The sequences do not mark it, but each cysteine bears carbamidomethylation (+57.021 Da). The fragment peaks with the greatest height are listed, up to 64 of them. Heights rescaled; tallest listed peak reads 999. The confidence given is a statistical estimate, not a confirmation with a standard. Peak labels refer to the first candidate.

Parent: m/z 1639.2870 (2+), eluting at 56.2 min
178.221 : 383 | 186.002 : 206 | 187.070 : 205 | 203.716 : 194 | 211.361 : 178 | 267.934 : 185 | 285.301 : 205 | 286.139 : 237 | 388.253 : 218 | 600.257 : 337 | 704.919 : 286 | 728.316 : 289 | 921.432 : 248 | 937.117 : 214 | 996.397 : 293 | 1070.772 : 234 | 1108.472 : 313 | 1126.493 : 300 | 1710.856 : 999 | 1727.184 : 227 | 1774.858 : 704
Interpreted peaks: 187.070 -> b2; 286.139 -> b3; 388.253 -> y4; 600.257 -> b6; 728.316 -> b8; 921.432 -> y9; 1126.493 -> b12-H2O; 1710.856 -> y18-CH4SO; 1774.858 -> y18
Peptide candidates:
1) DAVDQAGADTSIIFVPPAFAADAIM[+15.9949]EAADAGIK - 0.60
2) anything else - 0.40

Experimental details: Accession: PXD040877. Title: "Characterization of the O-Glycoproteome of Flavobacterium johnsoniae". The specimen is from Flavobacterium johnsoniae UW101. Enzyme: trypsin. Instrument used: Orbitrap Fusion Lumos.